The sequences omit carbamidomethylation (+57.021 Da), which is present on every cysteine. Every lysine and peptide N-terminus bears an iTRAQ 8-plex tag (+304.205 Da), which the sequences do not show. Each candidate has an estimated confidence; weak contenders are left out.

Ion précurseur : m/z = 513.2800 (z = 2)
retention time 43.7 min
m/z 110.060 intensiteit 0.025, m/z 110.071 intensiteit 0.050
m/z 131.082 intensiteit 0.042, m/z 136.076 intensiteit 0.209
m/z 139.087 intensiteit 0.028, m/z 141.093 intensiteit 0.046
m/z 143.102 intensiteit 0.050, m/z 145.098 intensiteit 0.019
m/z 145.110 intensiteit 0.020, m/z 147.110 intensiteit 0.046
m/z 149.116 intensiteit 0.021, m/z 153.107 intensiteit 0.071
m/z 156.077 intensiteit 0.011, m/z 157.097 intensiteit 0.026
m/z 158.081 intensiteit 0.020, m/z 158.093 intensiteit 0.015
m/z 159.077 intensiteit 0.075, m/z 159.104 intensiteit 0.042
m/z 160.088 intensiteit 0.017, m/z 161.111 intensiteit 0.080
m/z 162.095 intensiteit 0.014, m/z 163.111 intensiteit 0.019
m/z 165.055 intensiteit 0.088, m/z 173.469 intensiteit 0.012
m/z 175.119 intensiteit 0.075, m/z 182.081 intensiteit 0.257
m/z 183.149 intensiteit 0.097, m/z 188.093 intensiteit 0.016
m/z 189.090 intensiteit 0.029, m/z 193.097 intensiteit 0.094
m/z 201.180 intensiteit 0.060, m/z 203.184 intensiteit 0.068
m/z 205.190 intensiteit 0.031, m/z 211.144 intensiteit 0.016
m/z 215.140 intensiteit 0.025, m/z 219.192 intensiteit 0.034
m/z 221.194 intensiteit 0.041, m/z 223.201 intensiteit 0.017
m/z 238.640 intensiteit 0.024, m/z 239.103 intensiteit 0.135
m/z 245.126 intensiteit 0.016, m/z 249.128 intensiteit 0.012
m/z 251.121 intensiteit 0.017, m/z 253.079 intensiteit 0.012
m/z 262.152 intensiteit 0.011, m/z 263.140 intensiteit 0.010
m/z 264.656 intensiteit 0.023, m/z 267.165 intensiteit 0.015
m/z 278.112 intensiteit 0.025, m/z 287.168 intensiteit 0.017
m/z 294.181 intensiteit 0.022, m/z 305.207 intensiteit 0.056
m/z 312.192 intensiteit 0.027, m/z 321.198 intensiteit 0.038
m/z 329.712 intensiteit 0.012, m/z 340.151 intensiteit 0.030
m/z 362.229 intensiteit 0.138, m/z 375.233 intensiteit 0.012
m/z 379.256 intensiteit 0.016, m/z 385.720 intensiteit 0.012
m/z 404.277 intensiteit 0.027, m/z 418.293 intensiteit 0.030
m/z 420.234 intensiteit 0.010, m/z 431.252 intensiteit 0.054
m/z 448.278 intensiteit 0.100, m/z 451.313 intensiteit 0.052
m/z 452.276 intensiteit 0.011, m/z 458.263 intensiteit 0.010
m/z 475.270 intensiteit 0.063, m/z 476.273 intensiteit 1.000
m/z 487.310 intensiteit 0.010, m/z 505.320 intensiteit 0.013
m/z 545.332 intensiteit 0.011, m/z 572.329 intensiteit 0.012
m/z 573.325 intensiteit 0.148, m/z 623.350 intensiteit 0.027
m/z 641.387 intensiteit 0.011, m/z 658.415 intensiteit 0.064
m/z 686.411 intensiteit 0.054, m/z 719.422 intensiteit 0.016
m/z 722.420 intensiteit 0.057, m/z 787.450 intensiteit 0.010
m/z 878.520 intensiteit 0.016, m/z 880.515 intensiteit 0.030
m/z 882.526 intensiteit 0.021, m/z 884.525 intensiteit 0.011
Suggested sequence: GNPITGY
Probability: 0.95
Elemental formula: C39[13C]7H72N11[15N]O14
Mass error: -4.1 ppm
Backbone bonds with an ion: 6 of 6
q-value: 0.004
Observed mass: 1024.545 Da
Specificity: one end was not made by the enzyme
Order not fixed by the main ion series: none
What each peak is:
- 476.273: b2
- 182.081: y1
- 136.076: Imm-Y
- 573.325: b3
- 362.229: b1
- 239.103: y2
- 448.278: a2
- 183.149: internal PI-28
- 159.077: internal TG
- 658.415: a4
- 686.411: b4
- 131.082: internal TG-28
- 340.151: y3
- 312.192: internal PIT
- 294.181: internal PIT-18
- 211.144: internal PI
- 545.332: a3
- 458.263: b2-18
- 787.450: b5

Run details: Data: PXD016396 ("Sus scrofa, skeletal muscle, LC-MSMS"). Sample source (organism): Sus scrofa domesticus. Recorded for this sample: run type: fraction series; strain: Duroc x Landrace x Large White crossbred; material: longissimus dorsi skeletal muscle; multiplexed diets: control (1.31% lysine), lysine deficiency (0.83% lysine), lysine rescue, pooled reference; fraction: 12. Digestion: trypsin. Instrument: Orbitrap Fusion (fragmentation by HCD).